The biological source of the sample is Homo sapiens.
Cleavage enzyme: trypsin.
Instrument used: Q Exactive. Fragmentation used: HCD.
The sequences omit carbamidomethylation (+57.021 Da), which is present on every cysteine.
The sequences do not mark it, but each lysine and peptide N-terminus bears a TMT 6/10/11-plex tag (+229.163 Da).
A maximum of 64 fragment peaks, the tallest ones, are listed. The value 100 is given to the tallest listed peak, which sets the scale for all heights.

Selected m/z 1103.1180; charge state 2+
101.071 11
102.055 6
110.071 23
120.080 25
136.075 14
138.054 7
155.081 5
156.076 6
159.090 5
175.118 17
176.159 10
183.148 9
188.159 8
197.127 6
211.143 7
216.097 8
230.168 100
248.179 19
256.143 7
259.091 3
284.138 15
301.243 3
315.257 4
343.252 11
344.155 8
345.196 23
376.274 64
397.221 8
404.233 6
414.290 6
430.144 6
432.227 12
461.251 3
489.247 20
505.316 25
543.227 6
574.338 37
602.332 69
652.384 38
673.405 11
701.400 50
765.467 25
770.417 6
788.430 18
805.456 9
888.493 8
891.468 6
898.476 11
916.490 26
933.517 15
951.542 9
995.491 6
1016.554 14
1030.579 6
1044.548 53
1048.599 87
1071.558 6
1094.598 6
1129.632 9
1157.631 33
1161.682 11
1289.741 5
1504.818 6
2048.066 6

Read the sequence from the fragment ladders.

The precursor's neutral mass is 2204.221 Da, given m/z 1103.1180 and charge 2+.

y series | from C-terminus | start H2O + H+ (19.018):
y1 376.274: +357.256 = K(+229.16)
y2 505.316: +129.042 = E
y3 652.384: +147.068 = F
y4 765.467: +113.083 = L/I
y5 951.542: +186.075 = W
y6 1048.599: +97.057 = P
y7 1161.682: +113.083 = L/I
y8 1289.741: +128.059 = Q
y10 1504.818: +215.077 = a gap, perhaps N + T, or Q + S
Delta mass, final y ion to intact peptide (MH+): 700.41 = an unassigned stretch

b fragments, read from the N-terminus, starting with one proton (1.007):
b1 345.196: +344.189 = D with the terminal +229.16
b2 432.227: +87.031 = S
b3 489.247: +57.020 = G
b4 602.332: +113.085 = L/I
b5 701.400: +99.068 = V
b6 788.430: +87.030 = S
b7 916.490: +128.060 = Q
b8 1044.548: +128.058 = Q
b9 1157.631: +113.083 = L/I

Match = DSGLVSQQLPWLFEK, mass (calc.) = 2204.225 Da. The mass differences alone cannot distinguish L from I.

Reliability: 99%
Peak assignments:
tag ion 230.168
y6 1048.599
b4 602.332
y1 376.274
b8 1044.548
b5 701.400
y3 652.384
a4 574.338
b9 1157.631
b7 916.490
y2 505.316
imm(F) 120.080
y4 765.467
b1 345.196
b3 489.247
b6 788.430
int(PW) 284.138
a8 1016.554
b2 432.227
y7 1161.682
imm(Q) 101.071
b7-H2O 898.476
a5 673.405
y5 951.542
a9 1129.632
int(LP-CO) 183.148
int(SQ) 216.097
a7 888.493
int(LPW) 397.221
int(SQQ) 344.155
int(LP) 211.143
int(PW-CO) 256.143
y10 1504.818
b6-H2O 770.417
imm(E) 102.055
a2 404.233
y6-H2O 1030.579
p-NH3²⁺ 1094.598
imm(W) 159.090
y8 1289.741
a3 461.251